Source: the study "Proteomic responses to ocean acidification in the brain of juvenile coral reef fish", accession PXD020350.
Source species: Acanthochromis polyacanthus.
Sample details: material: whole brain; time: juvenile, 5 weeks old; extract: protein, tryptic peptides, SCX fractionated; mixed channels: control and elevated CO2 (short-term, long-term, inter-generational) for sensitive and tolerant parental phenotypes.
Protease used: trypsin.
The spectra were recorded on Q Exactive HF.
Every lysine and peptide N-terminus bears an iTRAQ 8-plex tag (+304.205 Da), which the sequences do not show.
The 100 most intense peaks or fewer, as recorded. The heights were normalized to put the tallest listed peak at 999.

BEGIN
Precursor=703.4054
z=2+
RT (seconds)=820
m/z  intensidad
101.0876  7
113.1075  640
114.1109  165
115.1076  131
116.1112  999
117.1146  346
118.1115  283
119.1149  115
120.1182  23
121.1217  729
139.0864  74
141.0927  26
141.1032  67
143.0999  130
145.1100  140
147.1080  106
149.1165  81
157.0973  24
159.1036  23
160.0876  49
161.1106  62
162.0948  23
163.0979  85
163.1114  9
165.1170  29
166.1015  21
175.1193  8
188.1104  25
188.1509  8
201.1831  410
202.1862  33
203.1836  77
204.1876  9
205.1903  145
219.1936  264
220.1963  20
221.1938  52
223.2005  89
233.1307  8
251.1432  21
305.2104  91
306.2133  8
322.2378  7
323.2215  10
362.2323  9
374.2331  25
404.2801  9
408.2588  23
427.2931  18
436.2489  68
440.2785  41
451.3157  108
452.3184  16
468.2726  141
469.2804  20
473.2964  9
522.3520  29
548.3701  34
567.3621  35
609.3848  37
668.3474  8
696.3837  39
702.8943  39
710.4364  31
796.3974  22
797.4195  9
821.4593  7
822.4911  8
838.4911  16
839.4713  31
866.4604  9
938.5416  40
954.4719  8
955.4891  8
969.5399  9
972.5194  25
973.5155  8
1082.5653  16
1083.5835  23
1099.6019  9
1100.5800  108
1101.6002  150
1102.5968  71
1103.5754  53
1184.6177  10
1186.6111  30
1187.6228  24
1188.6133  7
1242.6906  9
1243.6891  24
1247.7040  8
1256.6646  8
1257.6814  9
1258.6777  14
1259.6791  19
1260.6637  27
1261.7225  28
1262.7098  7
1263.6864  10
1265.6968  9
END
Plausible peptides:
* YVETSAK (90%)
Monoisotopic mass: 1404.8074 Da
Mass error: -7.9 ppm
Intensity explained: 56%
Bonds covered: 6 of 6
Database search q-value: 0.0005
Measured neutral mass: 1404.796 Da
Matched peaks: y(1) (451.3157); y(2) (522.3520); y(3) (609.3848); y(4) (710.4364); y(5) (839.4713); y(6) (938.5416); b(1) (468.2726); b(3) (696.3837); b(6) (955.4891); y(5)-H2O (821.4593); a(1) (440.2785); cleaved tag (305.2104); reporter (113.1075); reporter (114.1109); reporter (115.1076); reporter (116.1112); reporter (117.1146); reporter (118.1115); reporter (119.1149); reporter (120.1182); reporter (121.1217); cleaved tag M+1 (306.2133); y(1) M+1 (452.3184); b(1) M+1 (469.2804)